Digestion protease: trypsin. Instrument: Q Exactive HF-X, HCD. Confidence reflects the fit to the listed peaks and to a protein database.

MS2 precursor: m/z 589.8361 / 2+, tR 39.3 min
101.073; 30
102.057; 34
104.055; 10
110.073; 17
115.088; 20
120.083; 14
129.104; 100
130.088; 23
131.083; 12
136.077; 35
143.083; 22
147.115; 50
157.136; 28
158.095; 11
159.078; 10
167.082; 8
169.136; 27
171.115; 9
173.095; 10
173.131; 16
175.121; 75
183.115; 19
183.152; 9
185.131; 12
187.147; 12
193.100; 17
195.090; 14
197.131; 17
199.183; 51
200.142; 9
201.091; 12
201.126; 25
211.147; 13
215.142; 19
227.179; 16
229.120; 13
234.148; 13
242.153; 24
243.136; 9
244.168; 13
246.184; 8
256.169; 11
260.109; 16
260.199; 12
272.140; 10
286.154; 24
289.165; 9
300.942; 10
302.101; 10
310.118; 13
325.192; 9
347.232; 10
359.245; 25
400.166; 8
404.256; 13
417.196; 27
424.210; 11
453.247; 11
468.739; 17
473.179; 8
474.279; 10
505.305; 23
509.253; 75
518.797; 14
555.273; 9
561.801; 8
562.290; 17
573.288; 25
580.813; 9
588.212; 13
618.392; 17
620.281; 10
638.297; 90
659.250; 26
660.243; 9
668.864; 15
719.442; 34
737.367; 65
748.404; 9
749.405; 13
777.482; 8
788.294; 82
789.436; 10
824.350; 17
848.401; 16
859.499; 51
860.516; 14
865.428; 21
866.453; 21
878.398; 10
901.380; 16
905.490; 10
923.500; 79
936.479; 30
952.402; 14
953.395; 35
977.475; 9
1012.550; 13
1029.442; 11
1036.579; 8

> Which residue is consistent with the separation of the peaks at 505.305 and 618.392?
The peaks are 113.087 apart, matching leucine or isoleucine (L/I) with residue mass 113.084.

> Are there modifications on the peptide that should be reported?
Reportable modification: yes; oxidation on M5.

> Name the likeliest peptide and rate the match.
AAIGM(+15.99)TLTGTVK 0.99

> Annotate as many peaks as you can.
| m/z | ion |
|---|---|
| 104.06 | imm M |
| 115.09 | a2 |
| 129.10 | y1-H2O |
| 130.09 | y1-NH3 |
| 143.08 | b2 |
| 147.12 | y1 |
| 246.18 | y2 |
| 256.17 | b3 |
| 347.23 | y3 |
| 404.26 | y4 |
| 453.25 | y9-H2O++ |
| 505.31 | y5 |
| 518.80 | y10++ |
| 618.39 | y6 |
| 719.44 | y7 |
| 859.50 | y9-CH4SO |
| 905.49 | y9-H2O |
| 923.50 | y9 |
| 1036.58 | y10 |
Probable second peptide in the scan: GHDYDAELQVEGYNR [z=3] - y1 175.12, b2 195.09, y2 289.17, b3 310.12, y4 509.25, b5 588.21, y5 638.30, b6 659.25, y6 737.37, b7 788.29, y7 865.43, b8 901.38, b9 1029.44